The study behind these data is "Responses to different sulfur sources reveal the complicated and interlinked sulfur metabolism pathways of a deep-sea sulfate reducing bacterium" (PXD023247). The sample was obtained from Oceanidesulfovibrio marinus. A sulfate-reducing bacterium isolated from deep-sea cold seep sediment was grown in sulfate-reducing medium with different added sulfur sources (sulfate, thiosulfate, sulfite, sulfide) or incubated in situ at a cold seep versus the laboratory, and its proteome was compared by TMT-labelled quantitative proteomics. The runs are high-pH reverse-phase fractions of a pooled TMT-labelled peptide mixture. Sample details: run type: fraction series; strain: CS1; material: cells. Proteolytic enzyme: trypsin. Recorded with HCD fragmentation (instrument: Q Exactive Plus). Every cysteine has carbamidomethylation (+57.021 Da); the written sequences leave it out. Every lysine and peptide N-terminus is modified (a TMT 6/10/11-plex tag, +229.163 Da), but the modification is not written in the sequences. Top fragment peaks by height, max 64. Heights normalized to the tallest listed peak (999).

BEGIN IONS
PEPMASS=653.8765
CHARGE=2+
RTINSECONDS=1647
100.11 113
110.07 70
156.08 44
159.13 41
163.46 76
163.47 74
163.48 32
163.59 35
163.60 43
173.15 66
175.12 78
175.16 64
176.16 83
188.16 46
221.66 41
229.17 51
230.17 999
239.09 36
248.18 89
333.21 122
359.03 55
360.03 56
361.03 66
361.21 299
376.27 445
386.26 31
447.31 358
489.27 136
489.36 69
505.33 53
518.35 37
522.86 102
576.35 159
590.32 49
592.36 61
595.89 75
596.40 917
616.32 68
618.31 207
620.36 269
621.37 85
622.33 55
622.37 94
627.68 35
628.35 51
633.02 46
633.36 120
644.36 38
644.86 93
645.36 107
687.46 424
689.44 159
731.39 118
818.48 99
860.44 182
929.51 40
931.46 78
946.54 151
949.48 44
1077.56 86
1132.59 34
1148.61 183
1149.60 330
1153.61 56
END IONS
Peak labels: 230.17 [whole tag], 376.27 [y1], 447.31 [y2], 361.21 [b1], 618.31 [b3], 860.44 [b5], 576.35 [y3], 689.44 [y4], 946.54 [y6], 489.27 [b2], 333.21 [a1], 731.39 [b4], 645.36 [precursor-NH3^2], 818.48 [y5], 590.32 [a3], 929.51 [y6-NH3]
Assignment: MQELEAK (0.99)
Elemental formula: C51[13C]8H101N11[15N]2O17S
Calculated monoisotopic mass: 1305.7368 Da
Precursor error: +1.2 ppm
Share of listed intensity explained: 43%
Cleavages seen: 6 of 6
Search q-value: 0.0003
Measured neutral mass: 1305.738 Da
Stretches of unproven order: none